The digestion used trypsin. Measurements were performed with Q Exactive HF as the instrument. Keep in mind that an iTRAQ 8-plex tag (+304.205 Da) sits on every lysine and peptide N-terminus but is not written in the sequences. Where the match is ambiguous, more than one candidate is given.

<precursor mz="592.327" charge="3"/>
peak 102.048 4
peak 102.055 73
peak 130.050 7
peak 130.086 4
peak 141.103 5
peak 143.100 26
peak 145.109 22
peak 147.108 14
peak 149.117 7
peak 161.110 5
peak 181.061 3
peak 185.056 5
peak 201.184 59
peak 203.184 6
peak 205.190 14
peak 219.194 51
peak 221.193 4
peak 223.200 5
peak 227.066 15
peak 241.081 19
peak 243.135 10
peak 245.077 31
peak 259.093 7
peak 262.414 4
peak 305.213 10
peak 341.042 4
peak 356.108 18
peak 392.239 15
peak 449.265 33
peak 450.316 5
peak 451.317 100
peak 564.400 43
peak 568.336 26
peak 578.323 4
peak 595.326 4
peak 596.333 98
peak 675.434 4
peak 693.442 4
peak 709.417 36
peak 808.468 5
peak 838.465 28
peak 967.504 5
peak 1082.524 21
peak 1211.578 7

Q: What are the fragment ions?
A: [(451.317, "y1 +K"), (564.400, "y2 +L"), (693.442, "y3 +E"), (808.468, "y4 +D"), (392.239, "b1 +S"), (449.265, "b2 +G"), (596.333, "b3 +F"), (709.417, "b4 +I"), (838.465, "b5 +E"), (967.504, "b6 +E"), (1082.524, "b7 +D"), (1211.578, "b8 +E"), (675.434, "y3-18"), (578.323, "b3-18"), (568.336, "a3"), (227.066, "internal ED-18"), (241.081, "internal EE-18"), (243.135, "internal IE"), (245.077, "internal ED"), (259.093, "internal EE"), (102.055, "immonium E"), (305.213, "intact tag")]

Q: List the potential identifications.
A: SGFIEEDELK
Confidence: confident